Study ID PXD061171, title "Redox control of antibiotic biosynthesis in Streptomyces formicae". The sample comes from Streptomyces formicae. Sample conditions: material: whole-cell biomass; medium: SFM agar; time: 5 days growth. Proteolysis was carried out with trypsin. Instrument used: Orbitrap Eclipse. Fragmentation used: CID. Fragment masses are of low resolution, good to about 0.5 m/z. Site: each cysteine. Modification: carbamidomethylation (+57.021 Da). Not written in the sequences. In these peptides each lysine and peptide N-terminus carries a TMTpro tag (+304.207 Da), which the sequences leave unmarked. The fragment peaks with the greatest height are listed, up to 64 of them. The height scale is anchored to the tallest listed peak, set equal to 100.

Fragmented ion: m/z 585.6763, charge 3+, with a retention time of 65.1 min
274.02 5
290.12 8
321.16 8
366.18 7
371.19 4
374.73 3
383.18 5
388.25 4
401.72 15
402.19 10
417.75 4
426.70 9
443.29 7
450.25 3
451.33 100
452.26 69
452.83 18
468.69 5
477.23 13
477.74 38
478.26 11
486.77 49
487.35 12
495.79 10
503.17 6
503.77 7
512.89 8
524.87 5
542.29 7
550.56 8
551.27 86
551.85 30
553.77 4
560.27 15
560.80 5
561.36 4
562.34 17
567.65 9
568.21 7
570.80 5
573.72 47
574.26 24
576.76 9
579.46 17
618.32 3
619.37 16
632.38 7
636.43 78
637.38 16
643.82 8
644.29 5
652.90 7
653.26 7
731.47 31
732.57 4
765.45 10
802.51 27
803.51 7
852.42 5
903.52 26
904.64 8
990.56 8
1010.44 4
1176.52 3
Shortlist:
- VDLVATSEGQK (confident, 99%)
Intensity explained: 63%
Bond coverage: 8 of 10
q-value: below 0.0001
Measured neutral mass: 1754.007 Da
Residues whose order the peaks leave open: V1-L3
Interpreted peaks: 290.12 = y2++; 383.18 = y4++; 401.72 = b5++; 417.75 = y5-H2O++; 426.70 = y5++; 443.29 = b6-H2O++; 451.33 = y1; 477.74 = y6++; 486.77 = b7-H2O++; 495.79 = b7++; 503.77 = y7-H2O++; 512.89 = y7++; 551.27 = b8-H2O++; 560.27 = b8++; 562.34 = y8++ or y2-NH3; 579.46 = y2; 632.38 = b3; 636.43 = y3; 637.38 = y3 iso1; 643.82 = b10-H2O++; 652.90 = b10++; 731.47 = b4; 732.57 = b4 iso1; 765.45 = y4; 802.51 = b5; 803.51 = b5 iso1; 852.42 = y5; 903.52 = b6; 904.64 = b6 iso1; 990.56 = b7; 1176.52 = b9